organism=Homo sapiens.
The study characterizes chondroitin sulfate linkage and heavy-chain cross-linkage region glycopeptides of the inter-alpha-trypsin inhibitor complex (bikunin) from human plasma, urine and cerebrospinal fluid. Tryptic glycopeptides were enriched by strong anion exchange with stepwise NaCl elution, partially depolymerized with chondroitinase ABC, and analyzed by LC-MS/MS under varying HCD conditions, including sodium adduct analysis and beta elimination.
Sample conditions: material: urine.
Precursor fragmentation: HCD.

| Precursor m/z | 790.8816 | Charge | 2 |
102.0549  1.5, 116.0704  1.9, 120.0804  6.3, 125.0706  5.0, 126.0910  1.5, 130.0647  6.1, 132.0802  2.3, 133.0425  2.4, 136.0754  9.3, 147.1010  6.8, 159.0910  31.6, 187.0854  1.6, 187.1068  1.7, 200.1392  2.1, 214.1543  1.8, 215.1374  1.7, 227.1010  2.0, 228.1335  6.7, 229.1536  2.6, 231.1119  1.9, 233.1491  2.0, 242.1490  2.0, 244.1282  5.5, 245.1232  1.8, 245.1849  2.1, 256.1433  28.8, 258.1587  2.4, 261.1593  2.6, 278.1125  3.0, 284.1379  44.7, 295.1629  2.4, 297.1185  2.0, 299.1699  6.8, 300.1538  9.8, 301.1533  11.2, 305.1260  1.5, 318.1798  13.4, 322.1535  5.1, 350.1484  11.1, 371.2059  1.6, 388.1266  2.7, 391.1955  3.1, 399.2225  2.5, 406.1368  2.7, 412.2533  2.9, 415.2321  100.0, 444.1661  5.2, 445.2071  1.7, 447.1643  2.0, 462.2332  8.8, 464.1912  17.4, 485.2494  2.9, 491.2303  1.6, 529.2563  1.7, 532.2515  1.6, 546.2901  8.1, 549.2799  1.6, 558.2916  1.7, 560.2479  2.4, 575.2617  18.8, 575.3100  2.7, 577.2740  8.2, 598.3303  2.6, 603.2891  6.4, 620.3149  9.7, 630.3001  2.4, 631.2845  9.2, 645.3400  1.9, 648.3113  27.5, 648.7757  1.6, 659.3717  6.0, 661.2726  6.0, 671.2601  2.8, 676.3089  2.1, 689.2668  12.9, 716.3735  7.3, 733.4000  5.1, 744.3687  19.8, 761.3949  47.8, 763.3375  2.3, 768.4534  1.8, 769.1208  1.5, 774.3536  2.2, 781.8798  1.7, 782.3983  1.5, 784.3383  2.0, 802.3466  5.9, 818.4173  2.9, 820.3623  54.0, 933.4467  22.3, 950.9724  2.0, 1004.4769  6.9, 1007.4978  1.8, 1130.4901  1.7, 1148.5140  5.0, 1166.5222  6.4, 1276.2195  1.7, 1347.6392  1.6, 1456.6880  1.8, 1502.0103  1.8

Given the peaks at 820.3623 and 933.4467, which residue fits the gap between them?
Gap of 113.0844 observed, consistent with residue mass 113.0841 for leucine or isoleucine (L/I).

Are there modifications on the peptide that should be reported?
Yes, record carbamidomethylation on C10.

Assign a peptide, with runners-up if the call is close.
- WYNLAIGSTC(+57.02)PWL, almost certain

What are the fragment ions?
133.04,imm(C(cam))
136.08,imm(Y)
159.09,imm(W)
200.14,internal NL-CO
228.13,internal NL
242.15,internal AIG
256.14,internal PW-CO
278.11,internal YN
284.14,internal PW
299.17,internal NLA
318.18,y2
322.15,a2
350.15,b2
391.20,internal YNL
406.14,internal GSTC(+57.02)
412.25,internal NLAI
415.23,y3
444.17,internal C(+57.02)PW
447.16,b3-NH3
462.23,internal YNLA
464.19,b3
549.28,a4
560.25,b4-NH3
575.26,y4
577.27,b4
620.31,a5
630.30,b5-H2O
631.28,b5-NH3
648.31,b5
676.31,y5
733.40,a6
744.37,b6-NH3
761.39,b6
763.34,y6
781.88,precursor-H2O(2+)
802.35,y7-H2O
818.42,b7
820.36,y7
933.45,y8
1004.48,y9
1148.51,b10-H2O
1166.52,b10

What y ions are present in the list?
y2, y3, y4, y5, y6, y7, y8 and y9.

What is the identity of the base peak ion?
Peak at m/z 415.2321, assigned y3: the last 3 residues (PWL), charge 1+.